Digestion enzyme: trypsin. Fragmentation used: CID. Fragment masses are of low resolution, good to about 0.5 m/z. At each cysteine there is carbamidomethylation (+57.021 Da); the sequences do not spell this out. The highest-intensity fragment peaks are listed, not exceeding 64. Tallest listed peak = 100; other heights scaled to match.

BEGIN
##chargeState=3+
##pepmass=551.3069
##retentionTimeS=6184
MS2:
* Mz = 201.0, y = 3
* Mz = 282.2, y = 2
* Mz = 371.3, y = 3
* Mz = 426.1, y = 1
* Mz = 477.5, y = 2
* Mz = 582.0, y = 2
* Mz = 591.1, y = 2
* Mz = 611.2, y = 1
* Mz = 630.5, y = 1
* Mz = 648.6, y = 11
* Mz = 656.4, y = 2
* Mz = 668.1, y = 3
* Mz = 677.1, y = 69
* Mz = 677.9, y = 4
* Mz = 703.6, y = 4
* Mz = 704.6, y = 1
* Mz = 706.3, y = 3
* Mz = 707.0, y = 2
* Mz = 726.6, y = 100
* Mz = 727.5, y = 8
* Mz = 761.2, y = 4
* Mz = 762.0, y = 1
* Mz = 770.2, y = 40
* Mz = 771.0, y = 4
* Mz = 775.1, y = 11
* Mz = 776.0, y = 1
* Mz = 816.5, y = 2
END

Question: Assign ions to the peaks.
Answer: 816.5 (y8); 591.1 (y11^2 +QVH); 648.6 (y12^2 +D); 677.1 (y13^2 +G); 726.6 (y14^2 +V); 770.2 (y15^2 +S); 201.0 (b2 +LS); 668.1 (y13-H2O^2); 761.2 (y15-H2O^2); 282.2 (b3-H2O)

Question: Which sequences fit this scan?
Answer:
* LSVGDQVHGEILSIGK (99%)

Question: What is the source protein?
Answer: 30S ribosomal protein S1 (B9G79_12765, A0A1Z3NA98, Bdellovibrio bacteriovorus), residues 35 to 50.

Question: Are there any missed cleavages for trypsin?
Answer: No site was missed.

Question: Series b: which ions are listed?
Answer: b2.

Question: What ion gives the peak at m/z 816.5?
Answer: The m/z 816.5 peak is y8, meaning the last 8 residues (GEILSIGK), charge 1+.